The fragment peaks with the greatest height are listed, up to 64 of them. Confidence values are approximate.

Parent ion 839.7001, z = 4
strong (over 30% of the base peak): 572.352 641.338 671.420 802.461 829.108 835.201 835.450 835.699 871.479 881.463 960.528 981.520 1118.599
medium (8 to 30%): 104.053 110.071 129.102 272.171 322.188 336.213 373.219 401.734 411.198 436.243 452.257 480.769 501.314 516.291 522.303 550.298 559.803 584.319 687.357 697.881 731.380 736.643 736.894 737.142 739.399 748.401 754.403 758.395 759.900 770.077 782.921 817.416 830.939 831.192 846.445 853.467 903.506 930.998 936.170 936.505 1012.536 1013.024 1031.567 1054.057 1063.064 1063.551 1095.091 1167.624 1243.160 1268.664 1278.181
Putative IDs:
#1 EVLAHHAIPAGANLTVKDGETISAGTMVAKTPR, probability 0.99
PTMs: none
Monoisotopic mass: 3354.7718 Da
Error: -0.2 ppm
Matched intensity: 89%
Backbone bonds with an ion: 24 of 32
Protein's organism: Akkermansia muciniphila
Observed mass: 3354.771 Da
Stretches of unproven order: E1-L3, A4-H5, P9-A12, G19-E20, P32-R33
Ions assigned:
mz,ion
272.171,y2 +PR
373.219,y3 +T
501.314,y4 +K
572.352,y5 +A
671.420,y6 +V
336.213,y6++
802.461,y7 +M
401.734,y7++
903.506,y8 +T
452.257,y8++
960.528,y9 +G
480.769,y9++
1031.567,y10 +A
516.291,y10++
1118.599,y11 +S
559.803,y11++
759.900,y15++
817.416,y16++ +D
881.463,y17++ +K
930.998,y18++ +V
981.520,y19++ +T
1095.091,y21++ +NL
1243.160,y25++
829.108,y25+++
936.170,y28+++ +HAI
754.403,y30++++ +AH
550.298,b5
687.357,b6 +H
758.395,b7 +A
871.479,b8 +I
436.243,b8++
1167.624,b12
584.319,b12++
641.338,b13++ +N
697.881,b14++ +L
748.401,b15++ +T
1012.536,b20++
1063.064,b21++ +T
853.467,b8-H2O
739.399,b15-H2O++
1054.057,b21-H2O++
1268.664,b26-H2O++
522.303,a5
835.201,precursor-H2O++++
835.450,precursor-NH3++++
322.188,LAH internal
411.198,PAGAN internal
104.053,imm. M
110.071,imm. H
835.699,precursor-NH3++++ 13C
936.505,y28+++ 13C

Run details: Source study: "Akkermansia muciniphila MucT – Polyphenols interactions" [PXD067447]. The analysed material came from Akkermansia muciniphila ATCC BAA-835. Sample conditions: strain: MucT (ATCC BAA-835); material: cells; medium: basal medium; treatment: vehicle control; time: 21 h. The protein sample was treated with trypsin for digestion. Instrument used: Orbitrap Exploris 480. Fragmentation used: HCD.